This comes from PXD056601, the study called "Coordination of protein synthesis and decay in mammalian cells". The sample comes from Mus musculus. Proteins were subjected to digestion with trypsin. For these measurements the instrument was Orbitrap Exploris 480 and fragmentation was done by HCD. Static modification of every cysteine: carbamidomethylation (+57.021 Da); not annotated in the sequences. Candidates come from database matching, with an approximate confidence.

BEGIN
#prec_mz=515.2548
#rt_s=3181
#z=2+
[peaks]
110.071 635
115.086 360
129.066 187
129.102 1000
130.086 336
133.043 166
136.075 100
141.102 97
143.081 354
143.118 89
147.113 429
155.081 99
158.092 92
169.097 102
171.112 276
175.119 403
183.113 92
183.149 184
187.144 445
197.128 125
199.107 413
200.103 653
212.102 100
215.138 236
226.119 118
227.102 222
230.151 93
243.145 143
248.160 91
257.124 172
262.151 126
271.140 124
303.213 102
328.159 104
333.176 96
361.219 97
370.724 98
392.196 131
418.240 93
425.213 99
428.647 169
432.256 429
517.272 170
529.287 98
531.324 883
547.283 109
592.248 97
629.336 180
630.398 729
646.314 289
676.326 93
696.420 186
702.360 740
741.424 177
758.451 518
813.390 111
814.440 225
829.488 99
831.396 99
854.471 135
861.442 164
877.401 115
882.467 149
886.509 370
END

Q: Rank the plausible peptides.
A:
  TPEPNVNMK - 0.99

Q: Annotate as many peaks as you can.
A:
- y_1-H2O, 129.102
- y_1-NH3, 130.086
- y_1, 147.113
- a_2, 171.112
- b_2, 199.107
- y_3, 392.196
- y_6, 702.360
- y_7-H2O, 813.390
- y_7, 831.396
Another precursor seems to contribute: AAGAQVVAVSR/2 at m/z 514.80, with b_2 143.081, y_1 175.119, b_3 200.103, y_2 262.151, b_4 271.140, y_3 361.219, y_4 432.256, y_5 531.324, y_7 758.451, y_8 829.488, b_10 854.471, y_9 886.509